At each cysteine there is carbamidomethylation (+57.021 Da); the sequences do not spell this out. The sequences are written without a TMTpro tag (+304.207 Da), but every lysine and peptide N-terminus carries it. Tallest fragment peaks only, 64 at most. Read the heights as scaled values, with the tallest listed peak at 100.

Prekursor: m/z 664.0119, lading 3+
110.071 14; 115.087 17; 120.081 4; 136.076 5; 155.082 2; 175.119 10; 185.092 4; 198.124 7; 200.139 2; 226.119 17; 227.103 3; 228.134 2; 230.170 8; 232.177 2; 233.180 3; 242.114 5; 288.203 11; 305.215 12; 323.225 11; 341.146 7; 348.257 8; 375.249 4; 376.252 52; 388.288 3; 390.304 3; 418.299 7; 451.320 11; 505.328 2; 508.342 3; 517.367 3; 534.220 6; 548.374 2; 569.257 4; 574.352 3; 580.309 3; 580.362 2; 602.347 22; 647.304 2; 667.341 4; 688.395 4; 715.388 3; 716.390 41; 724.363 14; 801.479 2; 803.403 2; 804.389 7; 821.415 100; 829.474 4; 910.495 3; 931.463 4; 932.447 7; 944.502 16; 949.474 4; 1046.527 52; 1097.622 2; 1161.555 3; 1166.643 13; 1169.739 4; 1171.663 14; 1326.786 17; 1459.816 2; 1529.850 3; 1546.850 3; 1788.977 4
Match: APENIDPQPGSYEIR (99%)
Elemental formula: C81[13C]7H137N21[15N]2O29
Explained intensity: 72%
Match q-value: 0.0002
Precursor neutral mass: 1989.014 Da
Residues whose order the peaks leave open: P2-E3, Y12-E13
Annotated peaks:
110.071 14 <none>; 115.087 17 <none>; 120.081 4 <none>; 136.076 5 <Y immonium>; 155.082 2 <internal-PG>; 175.119 10 <y(1)>; 185.092 4 <none>; 198.124 7 <internal-PQ-CO>; 200.139 2 <internal-NI-CO>; 226.119 17 <internal-PQ>; 227.103 3 <internal-PE>; 228.134 2 <internal-NI>; 230.170 8 <none>; 232.177 2 <none>; 233.180 3 <none>; 242.114 5 <internal-PGS>; 288.203 11 <y(2)>; 305.215 12 <whole tag>; 323.225 11 <none>; 341.146 7 <internal-PEN>; 348.257 8 <a(1)>; 375.249 4 <none>; 376.252 52 <b(1)>; 388.288 3 <none>; 390.304 3 <none>; 418.299 7 <none>; 451.320 11 <none>; 505.328 2 <none>; 508.342 3 <none>; 517.367 3 <none>; 534.220 6 <internal-PGSYE>; 548.374 2 <none>; 569.257 4 <internal-PENID>; 574.352 3 <a(3)>; 580.309 3 <y(4)>; 580.362 2 <none>; 602.347 22 <b(3)>; 647.304 2 <internal-PGSYEI>; 667.341 4 <y(5)>; 688.395 4 <a(4)>; 715.388 3 <none>; 716.390 41 <b(4)>; 724.363 14 <y(6)>; 801.479 2 <a(5)>; 803.403 2 <y(7)-H2O>; 804.389 7 <y(7)-NH3>; 821.415 100 <y(7)>; 829.474 4 <b(5)>; 910.495 3 <none>; 931.463 4 <y(8)-H2O>; 932.447 7 <y(8)-NH3>; 944.502 16 <b(6)>; 949.474 4 <y(8)>; 1046.527 52 <y(9)>; 1097.622 2 <none>; 1161.555 3 <y(10)>; 1166.643 13 <none>; 1169.739 4 <none>; 1171.663 14 <none>; 1326.786 17 <none>; 1459.816 2 <none>; 1529.850 3 <none>; 1546.850 3 <none>; 1788.977 4 <none>

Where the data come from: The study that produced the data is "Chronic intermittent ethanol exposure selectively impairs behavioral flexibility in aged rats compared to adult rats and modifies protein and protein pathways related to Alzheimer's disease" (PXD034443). The sample was prepared from Rattus norvegicus. Sample details: material: hippocampus; time: young adult (8 weeks old at start); tmt mix: ethanol gavage and water gavage rats; fraction: 11. The enzyme used for digestion was trypsin. Measurements were performed with Q Exactive HF as the instrument.